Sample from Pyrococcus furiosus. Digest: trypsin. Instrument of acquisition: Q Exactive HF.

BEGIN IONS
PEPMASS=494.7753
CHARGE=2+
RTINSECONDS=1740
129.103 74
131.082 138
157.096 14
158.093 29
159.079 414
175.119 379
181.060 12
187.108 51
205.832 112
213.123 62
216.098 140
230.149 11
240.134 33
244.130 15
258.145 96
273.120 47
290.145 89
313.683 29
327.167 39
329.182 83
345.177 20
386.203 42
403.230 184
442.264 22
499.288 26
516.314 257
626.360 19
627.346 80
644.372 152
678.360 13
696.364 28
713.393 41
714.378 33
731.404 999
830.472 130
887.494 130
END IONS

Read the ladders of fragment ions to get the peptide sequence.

The 2+ precursor ion, m/z 494.7753, has neutral mass 987.536 Da.

y-ion ladder, read starting at the C-terminus, from H2O plus a proton (19.018):
y1 175.119: +156.101 = R
y2 290.145: +115.026 = D
y3 403.230: +113.085 = L/I
y4 516.314: +113.084 = L/I
y5 644.372: +128.058 = Q
y6 731.404: +87.032 = S
y7 830.472: +99.068 = V
y8 887.494: +57.022 = G
From the final y ion to the whole peptide (MH+): 101.05 = T

b fragments, read from the N-terminus, starting with one proton (1.007):
b2 159.079: +158.072 = possibly A + S, or G + T
b3 258.145: +99.066 = V
b4 345.177: +87.032 = S

The matched peptide reads TGVSQLLDR and has a calculated mass of 987.535 Da. Note that the steps do not separate L from I.

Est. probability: 0.99
Peak annotations: 129.103: GV-CO internal, 131.082: a2, 157.096: GV internal, 158.093: y1-NH3, 159.079: b2, 175.119: y1, 187.108: VS internal, 216.098: SQ internal, 230.149: a3, 240.134: b3-H2O, 244.130: GVS internal, 258.145: b3, 273.120: y2-NH3, 290.145: y2, 313.683: y5-H2O^2+, 327.167: b4-H2O, 329.182: SQL internal, 345.177: b4, 386.203: y3-NH3, 403.230: y3, 442.264: SQLL internal, 499.288: y4-NH3, 516.314: y4, 626.360: y5-H2O, 627.346: y5-NH3, 644.372: y5, 713.393: y6-H2O, 714.378: y6-NH3, 731.404: y6, 830.472: y7, 887.494: y8